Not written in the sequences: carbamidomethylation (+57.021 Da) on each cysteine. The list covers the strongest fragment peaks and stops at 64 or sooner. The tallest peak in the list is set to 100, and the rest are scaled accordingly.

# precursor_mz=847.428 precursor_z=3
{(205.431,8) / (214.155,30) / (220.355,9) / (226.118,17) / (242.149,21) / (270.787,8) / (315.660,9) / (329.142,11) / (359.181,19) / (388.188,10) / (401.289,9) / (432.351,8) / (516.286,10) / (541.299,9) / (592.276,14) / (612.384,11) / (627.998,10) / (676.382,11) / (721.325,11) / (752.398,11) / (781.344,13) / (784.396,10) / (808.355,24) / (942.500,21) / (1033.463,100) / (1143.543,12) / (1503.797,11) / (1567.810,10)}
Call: QLYGVQFHPEVVHSQDGM[Oxidation]ALIR
Confidence: 0.60
Alternatives: other (0.40)
Neutral mass: 2539.262 Da
Fragment matches:
{(205.431,8) <?> / (214.155,30) <a2> / (220.355,9) <?> / (226.118,17) <?> / (242.149,21) <b2> / (270.787,8) <?> / (315.660,9) <?> / (329.142,11) <?> / (359.181,19) <?> / (388.188,10) <b3-NH3> / (401.289,9) <y3> / (432.351,8) <?> / (516.286,10) <?> / (541.299,9) <?> / (592.276,14) <?> / (612.384,11) <y6-CH4SO> / (627.998,10) <?> / (676.382,11) <y6> / (721.325,11) <?> / (752.398,11) <y14-CH4SO 2+> / (781.344,13) <?> / (784.396,10) <y14 2+> / (808.355,24) <?> / (942.500,21) <y9-CH4SO> / (1033.463,100) <?> / (1143.543,12) <y10> / (1503.797,11) <y14-CH4SO> / (1567.810,10) <y14>}

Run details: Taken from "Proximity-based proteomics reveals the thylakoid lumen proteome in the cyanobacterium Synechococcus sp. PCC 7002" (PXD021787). Species listed for the study: Synechococcus sp. and Picosynechococcus sp. PCC 7002. Conditions of this sample: strain: PCC 7002; material: cells; medium: A+ medium, 37 °C, continuous light; treatment: biotin-phenol 2.5 mM 30 min then H2O2 10 mM 1 min (APEX2 labelling); extract: streptavidin enrichment of biotinylated proteins, on-bead trypsin digest. Proteolysis was carried out with trypsin. Tandem mass spectra were obtained on Q Exactive HF-X. Processing: isotope clusters collapsed and converted to charge 1; other peaks left as measured.